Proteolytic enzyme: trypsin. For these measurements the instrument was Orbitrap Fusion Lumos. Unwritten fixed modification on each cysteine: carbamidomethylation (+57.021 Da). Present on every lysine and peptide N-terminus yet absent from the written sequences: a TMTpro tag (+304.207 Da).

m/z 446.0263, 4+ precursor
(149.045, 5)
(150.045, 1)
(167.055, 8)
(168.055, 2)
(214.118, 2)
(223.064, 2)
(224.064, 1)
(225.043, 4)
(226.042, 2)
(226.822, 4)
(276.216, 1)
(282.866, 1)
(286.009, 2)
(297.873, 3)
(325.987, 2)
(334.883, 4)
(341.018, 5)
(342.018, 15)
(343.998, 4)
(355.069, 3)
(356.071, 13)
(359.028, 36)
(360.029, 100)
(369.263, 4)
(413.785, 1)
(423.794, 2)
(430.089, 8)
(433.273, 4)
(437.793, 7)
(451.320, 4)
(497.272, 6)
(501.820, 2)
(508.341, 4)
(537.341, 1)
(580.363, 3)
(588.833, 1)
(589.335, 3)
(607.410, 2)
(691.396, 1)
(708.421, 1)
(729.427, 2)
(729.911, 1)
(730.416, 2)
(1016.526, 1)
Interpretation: KHQAQEK
Certainty: very likely, 90%
Mods: only the fixed ones
Formula: C60[13C]21H136N16[15N]6O21
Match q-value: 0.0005
Residues whose order the peaks leave open: none
Labelled peaks:
334.883 → b3 3+
369.263 → b1 2+
437.793 → b2 2+
451.320 → y1
501.820 → b3 2+
537.341 → b4 2+
580.363 → y2
691.396 → y3-NH3
708.421 → y3